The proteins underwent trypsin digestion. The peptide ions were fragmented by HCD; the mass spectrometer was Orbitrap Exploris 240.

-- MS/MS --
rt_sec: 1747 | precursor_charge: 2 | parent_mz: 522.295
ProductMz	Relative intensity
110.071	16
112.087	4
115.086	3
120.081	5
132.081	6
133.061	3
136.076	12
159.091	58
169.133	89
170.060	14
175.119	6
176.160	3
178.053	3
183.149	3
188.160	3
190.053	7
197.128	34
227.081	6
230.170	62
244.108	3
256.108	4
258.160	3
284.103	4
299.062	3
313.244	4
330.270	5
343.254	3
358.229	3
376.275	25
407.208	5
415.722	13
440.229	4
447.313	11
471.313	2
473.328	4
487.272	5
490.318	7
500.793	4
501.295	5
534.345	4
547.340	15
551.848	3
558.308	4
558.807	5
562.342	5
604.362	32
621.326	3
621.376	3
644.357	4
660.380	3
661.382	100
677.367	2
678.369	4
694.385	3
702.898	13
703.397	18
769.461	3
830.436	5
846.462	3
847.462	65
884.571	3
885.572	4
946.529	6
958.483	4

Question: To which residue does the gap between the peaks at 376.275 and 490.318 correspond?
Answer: A difference of 114.043 is observed; it matches asparagine (N), residue mass 114.043.

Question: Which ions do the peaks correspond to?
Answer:
  661.382 y5+
  169.133 a2+
  847.462 y6+
  230.170 whole tag
  159.091 imm W
  197.128 b2+
  604.362 y4+
  376.275 y1+
  547.340 y3+
  415.722 y6-NH3++
  490.318 y2+
  946.529 y7+
  830.436 y6-NH3+
  440.229 b4+
  644.357 y5-NH3+
  244.108 WG internal

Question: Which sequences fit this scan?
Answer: PVWGGGNK[+229.1629]
Chance of being right: 0.99

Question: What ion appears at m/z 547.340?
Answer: m/z: 547.340 | Ion: y3+ | Description: the last 3 residues (GNK), charge 1+